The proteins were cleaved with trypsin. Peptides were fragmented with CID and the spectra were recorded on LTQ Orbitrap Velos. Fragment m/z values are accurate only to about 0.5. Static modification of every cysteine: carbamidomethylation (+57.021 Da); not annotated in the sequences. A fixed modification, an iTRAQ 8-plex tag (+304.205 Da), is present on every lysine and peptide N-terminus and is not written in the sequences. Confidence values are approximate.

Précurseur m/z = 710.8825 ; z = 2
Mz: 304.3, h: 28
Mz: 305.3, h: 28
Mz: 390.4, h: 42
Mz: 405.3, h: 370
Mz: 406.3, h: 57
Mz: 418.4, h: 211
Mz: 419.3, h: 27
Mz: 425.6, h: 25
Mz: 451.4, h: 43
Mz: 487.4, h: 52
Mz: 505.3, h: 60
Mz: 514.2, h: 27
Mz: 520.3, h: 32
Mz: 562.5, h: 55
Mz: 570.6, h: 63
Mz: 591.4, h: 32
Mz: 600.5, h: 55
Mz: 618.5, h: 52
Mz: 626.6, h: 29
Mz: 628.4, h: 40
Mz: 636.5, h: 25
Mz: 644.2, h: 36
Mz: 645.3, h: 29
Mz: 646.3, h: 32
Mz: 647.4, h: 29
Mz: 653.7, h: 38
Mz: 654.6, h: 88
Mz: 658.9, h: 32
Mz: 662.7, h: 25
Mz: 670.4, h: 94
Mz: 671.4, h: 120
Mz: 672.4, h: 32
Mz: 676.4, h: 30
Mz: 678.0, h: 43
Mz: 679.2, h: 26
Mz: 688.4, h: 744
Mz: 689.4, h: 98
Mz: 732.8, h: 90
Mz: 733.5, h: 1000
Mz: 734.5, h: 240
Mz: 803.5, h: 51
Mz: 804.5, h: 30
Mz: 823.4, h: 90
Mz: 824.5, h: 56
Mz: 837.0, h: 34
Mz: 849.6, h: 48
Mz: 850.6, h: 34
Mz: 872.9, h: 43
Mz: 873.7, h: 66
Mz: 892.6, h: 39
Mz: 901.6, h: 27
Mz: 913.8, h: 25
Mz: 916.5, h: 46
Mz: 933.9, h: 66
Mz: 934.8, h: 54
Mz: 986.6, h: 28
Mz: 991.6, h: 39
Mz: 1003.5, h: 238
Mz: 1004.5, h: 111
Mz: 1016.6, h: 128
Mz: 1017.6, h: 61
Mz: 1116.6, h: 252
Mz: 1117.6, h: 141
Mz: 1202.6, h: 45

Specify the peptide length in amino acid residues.
10 residues.

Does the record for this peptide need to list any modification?
No reportable modification.

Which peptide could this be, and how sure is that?
LSLDPADTER, secure

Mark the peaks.
y2 (304.3) | a1 (390.4) | y3 (405.3) | y3 isotope (406.3) | b1 (418.4) | b1 isotope (419.3) | b2-H2O (487.4) | b2 (505.3) | y4 (520.3) | y5 (591.4) | b3-H2O (600.5) | b3 (618.5) | y6-H2O (670.4) | y6-NH3 (671.4) | y6-NH3 isotope (672.4) | y6 (688.4) | y6 isotope (689.4) | b4 (733.5) | b4 isotope (734.5) | y7 (803.5) | y7 isotope (804.5) | b6 (901.6) | y8 (916.5) | y9 (1003.5) | y9 isotope (1004.5) | b7 (1016.6) | b7 isotope (1017.6)

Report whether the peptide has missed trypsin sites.
There are none.

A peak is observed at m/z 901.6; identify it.
You are looking at b6 at m/z 901.6, which corresponds to the first 6 residues (LSLDPA), charge 1+.

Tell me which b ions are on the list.
b1, b2, b3, b4, b6 and b7.

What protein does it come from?
Dystonin (Dst, A0A8I5ZQD4, Rattus norvegicus), residues 5076 to 5085; it is shared, with other genes numbering 1.